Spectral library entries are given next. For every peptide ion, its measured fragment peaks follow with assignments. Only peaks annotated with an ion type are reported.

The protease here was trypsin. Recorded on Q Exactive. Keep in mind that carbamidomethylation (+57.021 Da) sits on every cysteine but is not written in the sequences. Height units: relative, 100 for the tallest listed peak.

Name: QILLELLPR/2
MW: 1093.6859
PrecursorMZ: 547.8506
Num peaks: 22
158.091 3 y1-NH3
175.118 20 y1
199.179 18 internal IL-CO
214.153 68 a2
215.137 17 internal LE-CO
224.137 40 b2-H2O
227.174 13 internal IL
242.148 23 b2
243.132 21 internal LE
255.142 27 y2-NH3
272.169 50 y2
337.219 5 b3-H2O
338.204 16 b3-NH3
356.217 14 internal LLE
385.253 19 y3
451.287 4 b4-NH3
469.297 7 internal ILLE
498.338 52 y4
579.344 5 b5-H2O
627.378 74 y5
740.457 68 y6
853.542 100 y7
Confidence in the match: near certain, 99%

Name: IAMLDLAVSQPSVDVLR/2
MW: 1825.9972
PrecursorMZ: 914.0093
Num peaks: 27
157.132 7 a2
171.112 5 internal AV
175.118 17 y1
185.128 32 b2
201.122 6 internal LD-CO
203.084 8 internal AM
229.117 5 internal LD
288.201 15 y2
300.152 9 internal DLA
316.168 23 b3
342.198 7 internal LDL
360.155 25 internal MLD
387.268 27 y3
413.237 18 internal LDLA
429.248 5 b4
431.192 25 internal AMLD
516.282 6 a5
544.277 25 b5
728.400 5 b7
785.447 80 y7
896.488 8 b9-H2O
1000.534 100 y9
1099.596 65 y10
1170.643 65 y11
1283.727 27 y12
1398.741 29 y13
1511.836 7 y14
Confidence in the match: near certain, 99%

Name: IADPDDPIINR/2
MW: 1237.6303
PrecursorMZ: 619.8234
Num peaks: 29
157.107 1 y1-H2O
157.133 20 a2
158.092 1 y1-NH3
175.118 13 y1
183.149 1 internal PI-CO
185.092 10 internal DP-CO
185.128 22 b2
187.070 2 internal AD
199.180 2 internal II-CO
200.139 5 internal IN-CO
211.144 2 internal PI
213.085 12 internal DP
227.175 2 internal II
228.133 5 internal IN
272.135 2 y2-NH3
289.161 9 y2
300.154 13 b3
328.112 27 internal DPD
402.244 8 y3
443.139 11 internal DPDD
470.250 10 y8^2+
515.328 2 y4
595.354 2 y5-NH3
612.380 100 y5
727.407 20 y6
842.437 12 y7
939.489 40 y8
1054.518 13 y9
1125.548 6 y10
Confidence in the match: near certain, 99%